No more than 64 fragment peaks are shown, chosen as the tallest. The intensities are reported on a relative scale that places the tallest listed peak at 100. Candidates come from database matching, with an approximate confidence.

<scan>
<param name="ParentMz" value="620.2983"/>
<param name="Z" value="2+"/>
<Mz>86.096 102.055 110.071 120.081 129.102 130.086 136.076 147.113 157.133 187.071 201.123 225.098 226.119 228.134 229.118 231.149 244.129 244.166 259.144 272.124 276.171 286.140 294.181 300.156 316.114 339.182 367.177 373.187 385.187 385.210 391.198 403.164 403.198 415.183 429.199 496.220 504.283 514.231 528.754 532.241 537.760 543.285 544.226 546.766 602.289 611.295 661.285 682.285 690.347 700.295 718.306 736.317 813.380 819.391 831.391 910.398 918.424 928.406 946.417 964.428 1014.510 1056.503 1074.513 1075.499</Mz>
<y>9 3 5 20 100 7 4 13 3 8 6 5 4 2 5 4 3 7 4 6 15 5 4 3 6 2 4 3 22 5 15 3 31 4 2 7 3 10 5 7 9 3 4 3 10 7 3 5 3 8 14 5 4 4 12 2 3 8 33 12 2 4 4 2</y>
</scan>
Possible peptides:
1) KFN[+0.9840]AIY[+79.9663]QFK (prob. 80%)
2) KFNAIY[+79.9663]Q[+0.9840]FK (prob. 5%)
3) anything else (prob. 15%)
Neutral mass: 1238.582 Da
Fragment matches (first sequence):
  86.096 imm L/I
  120.081 imm F
  129.102 y1-H2O
  130.086 y1-NH3
  136.076 imm Y
  147.113 y1
  259.144 b2-NH3
  276.171 b2
  294.181 y2
  300.156 internal-N[+0.9840]AI
  373.187 b3-H2O
  391.198 b3
  611.295 prec-H2O^2
  918.424 a7
  928.406 b7-H2O
  946.417 b7
  964.428 y7

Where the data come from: In terms of species, the sample is from Borreliella burgdorferi. Experimental condition: run type: fraction series; strain: B31-5A4; extract: total proteome, high pH reversed-phase fractionation; fraction: fraction 11.